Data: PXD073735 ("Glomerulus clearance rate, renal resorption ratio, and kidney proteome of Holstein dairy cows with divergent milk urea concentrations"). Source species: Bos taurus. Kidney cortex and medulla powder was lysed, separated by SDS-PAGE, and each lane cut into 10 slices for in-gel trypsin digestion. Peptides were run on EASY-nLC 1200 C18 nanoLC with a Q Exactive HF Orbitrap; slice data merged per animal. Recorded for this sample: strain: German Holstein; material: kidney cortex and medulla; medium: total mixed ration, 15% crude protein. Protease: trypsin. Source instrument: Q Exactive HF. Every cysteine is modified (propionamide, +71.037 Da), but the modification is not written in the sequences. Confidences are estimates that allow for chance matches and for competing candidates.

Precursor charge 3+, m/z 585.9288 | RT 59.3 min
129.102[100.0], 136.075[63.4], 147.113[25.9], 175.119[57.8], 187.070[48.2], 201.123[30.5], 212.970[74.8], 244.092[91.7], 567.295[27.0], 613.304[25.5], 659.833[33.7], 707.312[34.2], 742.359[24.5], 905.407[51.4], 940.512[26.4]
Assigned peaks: y1 (175.119) | y4 (613.304) | y5 (742.359) | y6 (905.407) | y10 2+ (707.312) | b2 (187.070) | b3 (244.092) | imm. Y (136.075)
Sequence: DAGVPTYM[+15.9949]YEFQYR (95%)
PTMs: oxidation on M8; Monoisotopic mass: 1754.7610 Da; Bond coverage: 7 of 13; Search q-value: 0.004; From protein: Carboxylic ester hydrolase (BREH1, F6RL89); Residues: 439-452; Order not fixed by the main ion series: D1-A2, P5-M8, F11-Y13